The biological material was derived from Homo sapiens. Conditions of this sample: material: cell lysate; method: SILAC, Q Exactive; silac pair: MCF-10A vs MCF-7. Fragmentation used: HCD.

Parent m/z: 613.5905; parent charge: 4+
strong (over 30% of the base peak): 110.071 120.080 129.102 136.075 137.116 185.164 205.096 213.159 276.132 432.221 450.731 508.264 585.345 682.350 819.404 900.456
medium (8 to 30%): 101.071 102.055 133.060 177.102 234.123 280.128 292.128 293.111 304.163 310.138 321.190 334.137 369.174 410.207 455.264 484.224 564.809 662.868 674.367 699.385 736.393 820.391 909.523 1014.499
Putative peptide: RVAPEEHPVLLTEAPLNPKANR (prob. 0.90)
Modifications: none
Molecular formula: C108H179N33O32
Calculated mass: 2450.3394 Da
Mass error: -2.6 ppm
Measured neutral mass: 2450.333 Da
Order not shown by the fragments: R1-E6, P8-V9, L11-E13, P15-L16, P18-R22
Peaks accounted for: 585.345 y5, 699.385 y6, 909.523 y8, 455.264 y8++, 682.350 b6, 819.404 b7, 410.207 b7++, 508.264 b9++, 564.809 b10++, 736.393 b13++, 120.080 b2-NH3++, 662.868 b12-H2O++, 102.055 E immonium, 110.071 H immonium